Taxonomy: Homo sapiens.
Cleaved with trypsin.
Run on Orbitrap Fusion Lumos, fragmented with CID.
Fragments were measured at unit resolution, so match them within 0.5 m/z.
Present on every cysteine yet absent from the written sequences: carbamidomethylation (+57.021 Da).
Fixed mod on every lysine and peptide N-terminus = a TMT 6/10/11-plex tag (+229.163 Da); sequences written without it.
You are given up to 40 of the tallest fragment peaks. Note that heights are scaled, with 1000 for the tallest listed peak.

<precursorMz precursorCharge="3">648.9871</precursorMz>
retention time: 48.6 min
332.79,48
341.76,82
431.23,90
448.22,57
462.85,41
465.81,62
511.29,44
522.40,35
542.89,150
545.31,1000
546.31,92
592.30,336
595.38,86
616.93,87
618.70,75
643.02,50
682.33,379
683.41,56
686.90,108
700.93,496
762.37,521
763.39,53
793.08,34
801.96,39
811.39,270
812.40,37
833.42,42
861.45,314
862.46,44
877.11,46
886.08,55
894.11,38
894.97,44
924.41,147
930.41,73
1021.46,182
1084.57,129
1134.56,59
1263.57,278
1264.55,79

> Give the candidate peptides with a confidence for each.
LSGCDVCLEHPSVSR
Conf.: 99%
Also possible: -

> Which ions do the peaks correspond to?
341.76 [y6(2+)], 431.23 [y4-NH3 or b6(2+)], 448.22 [y4], 462.85 [y8(2+)], 511.29 [b7(2+)], 542.89 [y9(2+)], 545.31 [y5], 546.31 [y5 M+1], 592.30 [y10(2+)], 643.02 [precursor-H2O(3+)], 682.33 [y6], 683.41 [y6 M+1], 700.93 [b10(2+)], 762.37 [b5], 763.39 [b5 M+1], 801.96 [y14(2+)], 811.39 [y7], 812.40 [y7 M+1], 861.45 [b6], 862.46 [b6 M+1], 886.08 [b14(2+)], 924.41 [y8], 1021.46 [b7], 1084.57 [y9], 1134.56 [b8], 1263.57 [b9], 1264.55 [b9 M+1]

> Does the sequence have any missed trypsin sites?
No site was missed.